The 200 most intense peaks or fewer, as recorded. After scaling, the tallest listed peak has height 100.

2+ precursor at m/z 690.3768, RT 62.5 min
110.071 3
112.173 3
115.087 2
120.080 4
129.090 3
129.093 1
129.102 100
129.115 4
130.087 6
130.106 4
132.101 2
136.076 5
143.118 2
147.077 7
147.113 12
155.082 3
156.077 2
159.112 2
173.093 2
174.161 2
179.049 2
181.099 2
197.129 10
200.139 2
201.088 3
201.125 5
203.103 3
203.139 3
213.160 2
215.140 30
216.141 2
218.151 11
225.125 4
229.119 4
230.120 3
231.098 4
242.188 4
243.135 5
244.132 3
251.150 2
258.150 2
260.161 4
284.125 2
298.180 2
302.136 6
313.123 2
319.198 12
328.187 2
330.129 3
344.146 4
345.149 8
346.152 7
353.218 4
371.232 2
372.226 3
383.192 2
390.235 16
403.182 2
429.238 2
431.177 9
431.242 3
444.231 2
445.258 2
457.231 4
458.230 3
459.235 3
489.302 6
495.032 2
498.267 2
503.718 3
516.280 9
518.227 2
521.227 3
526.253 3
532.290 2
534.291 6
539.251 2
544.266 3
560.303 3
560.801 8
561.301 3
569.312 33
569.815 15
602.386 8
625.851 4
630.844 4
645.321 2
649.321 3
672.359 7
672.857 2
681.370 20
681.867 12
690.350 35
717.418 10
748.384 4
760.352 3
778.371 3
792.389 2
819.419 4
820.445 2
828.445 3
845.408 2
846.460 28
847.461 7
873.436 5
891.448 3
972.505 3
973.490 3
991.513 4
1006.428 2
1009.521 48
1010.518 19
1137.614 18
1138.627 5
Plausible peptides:
#1 EIKYEDLVATAK [very strong, 99%]
Modified residues: none
Theoretical neutral mass: 1378.7344 Da
Mass error: +3.4 ppm
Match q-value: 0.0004
Protein: Apolipoprotein Bb, tandem duplicate 1 isoform X1 (apobb.1, A0A8M2B7H0)
Protein positions: 1727-1738
Species: Danio rerio
Termini: one end was not made by the enzyme
Residues the ladder does not order: none
Annotated peaks:
129.102,y(1)-H2O
130.087,y(1)-NH3
130.106,y(1)-H2O isotope
136.076,Imm-Y
147.113,y(1)
155.082,AT-H2O internal
173.093,AT internal
200.139,y(2)-H2O
201.125,y(2)-NH3
213.160,LV internal
215.140,a(2)
216.141,a(2) isotope
218.151,y(2)
225.125,b(2)-H2O
229.119,DL internal
242.188,IK internal
243.135,b(2)
319.198,y(3)
328.187,DLV internal
353.218,b(3)-H2O
371.232,b(3)
372.226,y(4)-H2O
390.235,y(4)
457.231,EDLV internal
489.302,y(5)
516.280,b(4)-H2O
521.227,YEDL internal
534.291,b(4)
560.303,y(10)-H2O++
560.801,y(10)-NH3++
561.301,y(10)-NH3++ isotope
569.312,y(10)++
569.815,y(10)++ isotope
602.386,y(6)
625.851,y(11)++
645.321,b(5)-H2O
681.370,prec-H2O++
681.867,prec-H2O++ isotope
717.418,y(7)
760.352,b(6)-H2O
778.371,b(6)
828.445,y(8)-H2O
846.460,y(8)
847.461,y(8) isotope
873.436,b(7)-H2O
891.448,b(7)
972.505,b(8)-H2O
973.490,b(8)-NH3
991.513,y(9)-H2O
1009.521,y(9)
1010.518,y(9) isotope
1137.614,y(10)
1138.627,y(10) isotope

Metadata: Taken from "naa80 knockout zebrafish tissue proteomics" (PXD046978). Organism: Danio rerio. Sample details: material: gut; genotype: wild type. Protein cleavage by trypsin. Spectra from Orbitrap Exploris 480, fragmentation method HCD.